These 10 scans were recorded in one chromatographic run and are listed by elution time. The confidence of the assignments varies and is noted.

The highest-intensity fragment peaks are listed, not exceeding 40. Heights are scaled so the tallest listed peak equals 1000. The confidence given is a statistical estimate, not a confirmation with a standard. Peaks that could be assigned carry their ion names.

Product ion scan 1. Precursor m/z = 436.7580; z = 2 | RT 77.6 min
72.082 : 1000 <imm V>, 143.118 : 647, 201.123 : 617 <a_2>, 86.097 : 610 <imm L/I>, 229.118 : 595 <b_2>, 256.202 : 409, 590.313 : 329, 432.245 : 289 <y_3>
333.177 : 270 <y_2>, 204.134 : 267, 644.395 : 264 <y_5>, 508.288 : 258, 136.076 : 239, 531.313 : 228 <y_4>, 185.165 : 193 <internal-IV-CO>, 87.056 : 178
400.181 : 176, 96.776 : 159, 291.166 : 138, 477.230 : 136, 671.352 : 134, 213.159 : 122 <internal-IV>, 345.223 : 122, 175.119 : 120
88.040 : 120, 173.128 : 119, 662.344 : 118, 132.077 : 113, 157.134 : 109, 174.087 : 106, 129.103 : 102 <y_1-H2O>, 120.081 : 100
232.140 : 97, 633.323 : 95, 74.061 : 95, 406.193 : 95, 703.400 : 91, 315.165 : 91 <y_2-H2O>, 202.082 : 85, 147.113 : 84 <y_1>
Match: VEIVVE[Carbamidomethyl]K
Estimated probability: 0.70
Alternatives: something else (0.30)

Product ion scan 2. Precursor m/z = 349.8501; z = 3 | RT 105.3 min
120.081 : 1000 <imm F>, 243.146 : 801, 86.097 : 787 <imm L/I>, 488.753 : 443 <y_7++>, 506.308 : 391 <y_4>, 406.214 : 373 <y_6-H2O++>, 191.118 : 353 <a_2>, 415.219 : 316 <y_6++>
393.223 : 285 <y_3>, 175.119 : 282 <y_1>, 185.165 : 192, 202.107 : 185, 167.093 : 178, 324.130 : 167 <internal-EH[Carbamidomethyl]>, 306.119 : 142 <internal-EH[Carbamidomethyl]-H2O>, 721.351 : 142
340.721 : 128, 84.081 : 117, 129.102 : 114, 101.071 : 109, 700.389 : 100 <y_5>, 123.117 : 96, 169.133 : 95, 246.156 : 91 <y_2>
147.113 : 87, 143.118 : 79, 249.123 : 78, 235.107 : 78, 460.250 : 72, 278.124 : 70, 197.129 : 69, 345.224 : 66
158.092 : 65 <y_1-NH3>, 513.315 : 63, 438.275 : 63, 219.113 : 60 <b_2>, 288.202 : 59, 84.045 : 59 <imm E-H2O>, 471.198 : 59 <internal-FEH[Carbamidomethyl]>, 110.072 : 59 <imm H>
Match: AFEH[Carbamidomethyl]IFAR
Estimated probability: 0.70
Alternatives: something else (0.30)

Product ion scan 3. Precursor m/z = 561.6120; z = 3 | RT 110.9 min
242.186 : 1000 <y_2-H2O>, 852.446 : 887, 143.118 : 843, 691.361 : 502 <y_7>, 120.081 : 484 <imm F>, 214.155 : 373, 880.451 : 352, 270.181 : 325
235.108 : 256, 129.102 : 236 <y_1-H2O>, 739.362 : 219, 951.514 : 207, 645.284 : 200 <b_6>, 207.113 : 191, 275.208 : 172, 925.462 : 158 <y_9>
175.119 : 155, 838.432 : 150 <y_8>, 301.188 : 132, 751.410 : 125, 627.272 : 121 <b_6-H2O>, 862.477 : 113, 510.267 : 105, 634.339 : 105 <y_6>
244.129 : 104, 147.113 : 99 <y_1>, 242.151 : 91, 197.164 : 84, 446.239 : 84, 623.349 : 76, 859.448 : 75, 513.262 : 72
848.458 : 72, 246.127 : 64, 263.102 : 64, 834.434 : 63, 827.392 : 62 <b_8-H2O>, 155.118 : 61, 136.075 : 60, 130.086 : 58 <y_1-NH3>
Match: [Carbamidomethyl]-GKAEDSISFGADSTLK
Estimated probability: 0.20
Alternatives: GK[Carbamidomethyl]AEDSISFGADSTLK (0.05); GKAED[Carbamidomethyl]SISFGADSTLK (0.05); GKAE[Carbamidomethyl]DSISFGADSTLK (0.05); something else (0.65)
Same sequence; the site is what is uncertain.

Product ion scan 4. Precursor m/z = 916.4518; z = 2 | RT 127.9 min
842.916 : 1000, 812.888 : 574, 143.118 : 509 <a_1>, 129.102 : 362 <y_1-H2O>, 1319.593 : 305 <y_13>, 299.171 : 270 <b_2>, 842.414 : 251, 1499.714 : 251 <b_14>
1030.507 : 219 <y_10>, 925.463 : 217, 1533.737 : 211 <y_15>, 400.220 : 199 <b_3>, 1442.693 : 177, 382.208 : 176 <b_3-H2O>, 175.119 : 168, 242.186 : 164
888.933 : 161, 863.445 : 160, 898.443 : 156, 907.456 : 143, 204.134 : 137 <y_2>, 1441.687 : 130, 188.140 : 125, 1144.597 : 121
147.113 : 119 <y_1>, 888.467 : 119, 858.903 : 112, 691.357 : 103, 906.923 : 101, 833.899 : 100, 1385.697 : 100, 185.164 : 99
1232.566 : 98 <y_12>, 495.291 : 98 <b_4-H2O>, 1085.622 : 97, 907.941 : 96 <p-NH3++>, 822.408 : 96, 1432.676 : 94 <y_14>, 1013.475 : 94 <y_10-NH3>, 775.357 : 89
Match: [Carbamidomethyl]-IQTISSDGPTVDDIEGK
Estimated probability: 0.65
Alternatives: something else (0.35)

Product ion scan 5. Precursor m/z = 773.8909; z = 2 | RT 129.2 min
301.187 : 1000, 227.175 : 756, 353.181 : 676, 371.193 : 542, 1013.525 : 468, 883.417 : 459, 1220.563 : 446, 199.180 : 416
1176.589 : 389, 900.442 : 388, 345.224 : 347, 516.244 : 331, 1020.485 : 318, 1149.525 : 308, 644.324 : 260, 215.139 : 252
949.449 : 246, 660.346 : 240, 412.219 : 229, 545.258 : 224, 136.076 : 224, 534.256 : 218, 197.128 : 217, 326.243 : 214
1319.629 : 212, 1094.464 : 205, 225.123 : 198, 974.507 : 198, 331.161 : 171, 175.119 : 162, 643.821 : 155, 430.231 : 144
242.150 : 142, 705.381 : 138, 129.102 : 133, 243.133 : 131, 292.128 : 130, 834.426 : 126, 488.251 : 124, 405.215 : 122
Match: not identified

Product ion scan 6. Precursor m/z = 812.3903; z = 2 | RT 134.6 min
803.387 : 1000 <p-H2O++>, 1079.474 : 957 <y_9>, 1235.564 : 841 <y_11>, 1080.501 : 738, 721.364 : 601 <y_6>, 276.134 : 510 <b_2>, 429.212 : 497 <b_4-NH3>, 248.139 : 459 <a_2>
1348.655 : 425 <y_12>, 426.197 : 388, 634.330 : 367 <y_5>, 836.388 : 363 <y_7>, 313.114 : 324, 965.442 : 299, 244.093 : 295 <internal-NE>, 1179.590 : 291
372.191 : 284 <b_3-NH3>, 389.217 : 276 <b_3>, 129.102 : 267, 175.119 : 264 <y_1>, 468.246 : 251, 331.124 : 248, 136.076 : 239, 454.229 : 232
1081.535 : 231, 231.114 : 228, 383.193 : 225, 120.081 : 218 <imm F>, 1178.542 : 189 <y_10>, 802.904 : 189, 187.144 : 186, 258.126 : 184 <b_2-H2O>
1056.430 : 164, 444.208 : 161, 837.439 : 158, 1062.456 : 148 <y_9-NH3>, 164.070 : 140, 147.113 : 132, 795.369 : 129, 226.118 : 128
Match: QFIGVNEDSPTFNR
Estimated probability: 0.99
Chemical formula: C71H106N20O24 | Precursor mass error: -1.7 ppm | Matched intensity: 60% | Cleavages seen: 8 of 13

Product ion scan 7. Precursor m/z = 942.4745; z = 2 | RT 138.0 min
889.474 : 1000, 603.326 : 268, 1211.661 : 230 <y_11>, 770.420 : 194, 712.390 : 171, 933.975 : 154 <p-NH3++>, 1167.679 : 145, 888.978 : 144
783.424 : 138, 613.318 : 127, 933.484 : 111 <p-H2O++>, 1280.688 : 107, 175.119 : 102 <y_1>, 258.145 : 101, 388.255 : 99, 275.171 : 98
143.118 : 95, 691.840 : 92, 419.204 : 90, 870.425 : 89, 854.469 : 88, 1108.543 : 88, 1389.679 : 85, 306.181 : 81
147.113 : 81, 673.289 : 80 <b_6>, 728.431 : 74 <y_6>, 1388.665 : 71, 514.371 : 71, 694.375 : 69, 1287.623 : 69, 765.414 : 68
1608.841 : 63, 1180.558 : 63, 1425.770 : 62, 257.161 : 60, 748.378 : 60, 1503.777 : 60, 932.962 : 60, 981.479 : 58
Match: [Carbamidomethyl]-SGQSQQPLDSAPEITLR
Estimated probability: 0.30
Alternatives: something else (0.70)

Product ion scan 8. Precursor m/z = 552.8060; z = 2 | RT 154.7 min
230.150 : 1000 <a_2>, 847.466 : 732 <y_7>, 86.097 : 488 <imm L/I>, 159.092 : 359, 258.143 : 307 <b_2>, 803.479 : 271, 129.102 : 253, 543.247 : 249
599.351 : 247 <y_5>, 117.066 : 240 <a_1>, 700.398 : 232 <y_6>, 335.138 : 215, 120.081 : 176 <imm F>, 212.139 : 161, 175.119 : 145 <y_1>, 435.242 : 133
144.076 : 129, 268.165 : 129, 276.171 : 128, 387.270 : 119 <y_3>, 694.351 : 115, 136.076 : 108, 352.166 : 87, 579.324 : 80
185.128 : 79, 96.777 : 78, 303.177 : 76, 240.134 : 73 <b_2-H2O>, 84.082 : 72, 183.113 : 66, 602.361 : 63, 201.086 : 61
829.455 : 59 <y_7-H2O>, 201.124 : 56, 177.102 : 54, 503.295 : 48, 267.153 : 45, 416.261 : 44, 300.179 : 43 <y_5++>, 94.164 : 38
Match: [Carbamidomethyl]-SLFTPDLVR
Estimated probability: 0.60
Alternatives: something else (0.40)

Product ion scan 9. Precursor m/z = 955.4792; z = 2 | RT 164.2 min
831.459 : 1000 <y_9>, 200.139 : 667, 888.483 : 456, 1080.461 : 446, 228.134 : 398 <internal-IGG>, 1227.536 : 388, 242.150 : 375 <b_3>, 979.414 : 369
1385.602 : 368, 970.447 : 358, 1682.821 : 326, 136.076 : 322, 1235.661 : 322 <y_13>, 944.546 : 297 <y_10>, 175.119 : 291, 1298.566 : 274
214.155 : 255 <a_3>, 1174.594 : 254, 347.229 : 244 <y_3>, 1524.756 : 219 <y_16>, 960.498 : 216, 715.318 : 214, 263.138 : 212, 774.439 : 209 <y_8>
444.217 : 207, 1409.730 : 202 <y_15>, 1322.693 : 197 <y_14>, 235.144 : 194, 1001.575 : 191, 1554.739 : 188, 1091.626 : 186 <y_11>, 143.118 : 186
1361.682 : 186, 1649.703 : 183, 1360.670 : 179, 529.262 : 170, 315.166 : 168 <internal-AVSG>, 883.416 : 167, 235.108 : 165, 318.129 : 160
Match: AAVSGDSSGSFIGGGELASLK
Estimated probability: 0.75
Alternatives: something else (0.25)

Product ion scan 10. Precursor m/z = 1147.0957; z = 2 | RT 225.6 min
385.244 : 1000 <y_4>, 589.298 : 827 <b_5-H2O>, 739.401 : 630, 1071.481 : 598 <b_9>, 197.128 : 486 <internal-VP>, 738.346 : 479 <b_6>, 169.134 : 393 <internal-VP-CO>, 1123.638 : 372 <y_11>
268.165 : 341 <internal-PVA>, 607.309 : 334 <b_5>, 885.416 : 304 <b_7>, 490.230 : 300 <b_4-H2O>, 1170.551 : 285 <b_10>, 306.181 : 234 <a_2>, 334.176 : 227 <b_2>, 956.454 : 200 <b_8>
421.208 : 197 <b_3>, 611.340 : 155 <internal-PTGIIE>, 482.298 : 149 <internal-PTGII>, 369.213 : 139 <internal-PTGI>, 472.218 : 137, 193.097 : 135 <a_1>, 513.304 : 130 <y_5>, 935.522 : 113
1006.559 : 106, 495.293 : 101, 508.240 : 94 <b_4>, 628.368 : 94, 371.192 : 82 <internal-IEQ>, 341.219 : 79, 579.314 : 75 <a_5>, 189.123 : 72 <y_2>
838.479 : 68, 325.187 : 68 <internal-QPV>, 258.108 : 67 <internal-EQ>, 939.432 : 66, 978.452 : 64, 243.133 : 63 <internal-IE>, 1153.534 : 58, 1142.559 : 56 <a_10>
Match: [Carbamidomethyl]-YLSSVMFADVPTGIIEQPVAV
Estimated probability: 0.75
Alternatives: something else (0.25)

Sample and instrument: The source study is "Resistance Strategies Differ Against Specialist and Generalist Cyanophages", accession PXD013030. Sample conditions: organism: Synechococcus; treatment: cyanophage infection. Digestion was done with trypsin. Setup: Q Exactive, HCD.